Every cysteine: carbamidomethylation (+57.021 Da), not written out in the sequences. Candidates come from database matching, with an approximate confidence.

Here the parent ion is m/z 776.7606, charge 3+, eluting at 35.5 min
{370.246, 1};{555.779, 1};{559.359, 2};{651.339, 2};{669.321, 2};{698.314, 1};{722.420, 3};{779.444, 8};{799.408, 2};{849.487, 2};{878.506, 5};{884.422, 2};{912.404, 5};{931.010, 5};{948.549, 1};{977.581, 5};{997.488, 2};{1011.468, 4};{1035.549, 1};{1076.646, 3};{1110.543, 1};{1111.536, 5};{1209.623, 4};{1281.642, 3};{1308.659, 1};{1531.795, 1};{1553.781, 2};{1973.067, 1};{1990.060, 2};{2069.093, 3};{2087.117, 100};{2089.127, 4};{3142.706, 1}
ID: LQPESQNLNEVVVVGYGVQKK - 0.90
Molecular formula: C103H170N28O33 | Theoretical neutral mass: 2327.2485 Da | Error: +4.9 ppm | Bond coverage: 9 of 20 | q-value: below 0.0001 | Taxon: Flavobacterium johnsoniae
Ions assigned:
- 2087.117: y19
- 779.444: y7
- 977.581: y9
- 878.506: y8
- 931.010: y17++
- 722.420: y6
- 2069.093: y19-H2O
- 1076.646: y10
- 669.321: int PESQNL
- 559.359: y5
- 1990.060: y18
- 1973.067: y18-NH3
- 1035.549: y19-NH3++
- 1531.795: b14-H2O

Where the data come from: The sample material stems from Flavobacterium johnsoniae. Protease used: trypsin. The mass spectrometer was timsTOF Pro.